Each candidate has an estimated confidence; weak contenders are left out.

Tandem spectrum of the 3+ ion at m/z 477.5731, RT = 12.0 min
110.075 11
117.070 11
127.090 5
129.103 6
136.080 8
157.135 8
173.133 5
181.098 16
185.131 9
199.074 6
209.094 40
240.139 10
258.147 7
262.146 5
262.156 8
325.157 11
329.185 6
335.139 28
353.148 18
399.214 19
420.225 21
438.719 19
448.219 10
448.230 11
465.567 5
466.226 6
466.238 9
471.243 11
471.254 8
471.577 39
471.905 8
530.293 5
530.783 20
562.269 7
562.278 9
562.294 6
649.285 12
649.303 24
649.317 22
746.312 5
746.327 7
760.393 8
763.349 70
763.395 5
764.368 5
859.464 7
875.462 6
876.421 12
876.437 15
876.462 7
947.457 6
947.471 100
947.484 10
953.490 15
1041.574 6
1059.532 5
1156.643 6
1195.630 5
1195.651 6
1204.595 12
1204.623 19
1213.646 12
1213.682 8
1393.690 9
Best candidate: EPGSIALNSYHSR (99%)
Mods: none
Chemical formula: C61H95N19O21
Monoisotopic mass: 1429.6950 Da
Matched intensity: 50%
Cleavages seen: 9 of 12
Protein match: Interferon gamma receptor 1 (IFNGR1, P15260)
Protein's organism: Homo sapiens
Residues the ladder does not order: E1-P2, G3-S4, S12-R13
Annotated peaks:
- 209.094: b2-H2O
- 258.147: int. GSI
- 262.146: y2
- 325.157: y5^2
- 329.185: int. GSIA
- 353.148: b4-H2O
- 399.214: y3
- 438.719: y7^2
- 466.226: b5-H2O
- 471.577: prec-H2O^3
- 471.905: prec-NH3^3
- 530.783: y9^2
- 562.269: y4
- 649.303: y5
- 746.327: y6-NH3
- 763.349: y6
- 876.437: y7
- 947.471: y8
- 1204.595: y11

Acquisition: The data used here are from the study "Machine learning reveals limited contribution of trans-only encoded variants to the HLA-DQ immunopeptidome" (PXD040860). The sample was taken from Homo sapiens. Experimental condition: run type: fraction series; strain: IHW09100; material: HLA-homozygous B lymphoblastoid cells; medium: RPMI with 15% fetal bovine serum and sodium pyruvate; extract: HLA-DQ-bound peptides (SPVL3 antibody affinity eluate); fraction: RP-HPLC fraction 18. No digest: the peptides were measured without adding a protease. The instrument in this experiment was TripleTOF 5600.